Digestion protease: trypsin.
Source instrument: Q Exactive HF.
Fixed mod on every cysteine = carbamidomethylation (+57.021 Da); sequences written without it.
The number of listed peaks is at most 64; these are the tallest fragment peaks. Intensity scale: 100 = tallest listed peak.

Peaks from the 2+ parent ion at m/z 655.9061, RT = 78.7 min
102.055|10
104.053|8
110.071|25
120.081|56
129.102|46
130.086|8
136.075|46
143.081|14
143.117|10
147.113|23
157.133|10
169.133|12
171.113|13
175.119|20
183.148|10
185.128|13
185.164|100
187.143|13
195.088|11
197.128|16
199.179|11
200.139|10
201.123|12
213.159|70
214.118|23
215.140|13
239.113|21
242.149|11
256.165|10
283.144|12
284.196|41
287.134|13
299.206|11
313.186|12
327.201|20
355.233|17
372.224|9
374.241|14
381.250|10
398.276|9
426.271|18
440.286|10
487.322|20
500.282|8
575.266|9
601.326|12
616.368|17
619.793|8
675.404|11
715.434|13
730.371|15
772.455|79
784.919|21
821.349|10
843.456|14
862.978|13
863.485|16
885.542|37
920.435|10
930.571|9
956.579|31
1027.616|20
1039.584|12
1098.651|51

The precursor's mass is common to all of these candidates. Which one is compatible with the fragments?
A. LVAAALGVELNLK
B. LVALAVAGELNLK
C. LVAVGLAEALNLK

Answer: A
Counting the matched b and y ions gives 14 for A, 8 for B and 8 for C.

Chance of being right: 0.99
Explained peaks: immonium E = 102.055 | y1-H2O = 129.102 | y1-NH3 = 130.086 | internal AA = 143.081 | internal VA-CO = 143.117 | y1 = 147.113 | internal AL-CO = 157.133 | internal VA = 171.113 | internal AL = 185.128 | a2 = 185.164 | b2 = 213.159 | internal AAA = 214.118 | internal VAA = 242.149 | internal AAL = 256.165 | b3 = 284.196 | internal VAAA = 313.186 | internal AAAL = 327.201 | b4 = 355.233 | y3 = 374.241 | a5 = 398.276 | b5 = 426.271 | y4 = 487.322 | y5 = 616.368 | y6 = 715.434 | y7 = 772.455 | y8 = 885.542 | y9 = 956.579 | y10 = 1027.616 | y11 = 1098.651